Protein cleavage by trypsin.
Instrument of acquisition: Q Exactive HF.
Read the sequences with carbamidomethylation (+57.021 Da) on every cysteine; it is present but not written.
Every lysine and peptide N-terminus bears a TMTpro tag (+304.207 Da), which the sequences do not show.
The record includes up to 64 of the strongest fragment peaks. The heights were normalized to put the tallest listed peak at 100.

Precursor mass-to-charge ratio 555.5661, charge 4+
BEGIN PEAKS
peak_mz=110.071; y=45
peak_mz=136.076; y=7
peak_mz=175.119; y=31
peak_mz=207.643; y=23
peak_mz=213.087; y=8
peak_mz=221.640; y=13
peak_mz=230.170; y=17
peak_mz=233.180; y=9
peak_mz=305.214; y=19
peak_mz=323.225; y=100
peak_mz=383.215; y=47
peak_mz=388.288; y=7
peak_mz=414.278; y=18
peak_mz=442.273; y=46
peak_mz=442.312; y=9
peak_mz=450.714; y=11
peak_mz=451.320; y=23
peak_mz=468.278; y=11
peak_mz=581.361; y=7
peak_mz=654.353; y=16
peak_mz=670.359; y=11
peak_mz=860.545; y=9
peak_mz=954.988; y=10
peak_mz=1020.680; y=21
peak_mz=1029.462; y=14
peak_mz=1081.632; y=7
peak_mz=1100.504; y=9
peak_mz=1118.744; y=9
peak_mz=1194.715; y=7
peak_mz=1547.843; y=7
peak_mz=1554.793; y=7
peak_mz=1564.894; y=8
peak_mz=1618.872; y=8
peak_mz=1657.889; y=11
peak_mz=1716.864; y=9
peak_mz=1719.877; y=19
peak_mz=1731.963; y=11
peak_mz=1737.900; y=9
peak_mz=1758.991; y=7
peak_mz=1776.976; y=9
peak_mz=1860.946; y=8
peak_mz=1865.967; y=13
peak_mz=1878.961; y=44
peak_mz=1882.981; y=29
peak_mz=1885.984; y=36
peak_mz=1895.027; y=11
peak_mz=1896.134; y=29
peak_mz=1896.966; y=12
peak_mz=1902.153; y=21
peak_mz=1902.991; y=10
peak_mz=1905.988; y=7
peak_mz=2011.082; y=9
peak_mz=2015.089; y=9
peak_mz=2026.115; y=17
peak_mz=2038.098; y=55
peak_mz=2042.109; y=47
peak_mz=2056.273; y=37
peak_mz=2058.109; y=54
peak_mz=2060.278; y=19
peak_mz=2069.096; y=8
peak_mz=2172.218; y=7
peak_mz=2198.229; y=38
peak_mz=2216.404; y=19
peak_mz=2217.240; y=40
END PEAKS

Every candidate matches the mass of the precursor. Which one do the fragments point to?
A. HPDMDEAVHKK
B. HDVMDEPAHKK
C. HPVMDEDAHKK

Option A, HPDMDEAVHKK. The number of matched b and y ions is 9 for A, 5 for B and 5 for C.

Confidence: firm
Fragment assignments: imm H 110.071, b1++ 221.640, cleaved tag 305.214, a1 414.278, b1 442.273, y2++ 442.312, b5++ 450.714, y1 451.320, b3 654.353, y3 1020.680, b6 1029.462, b7 1100.504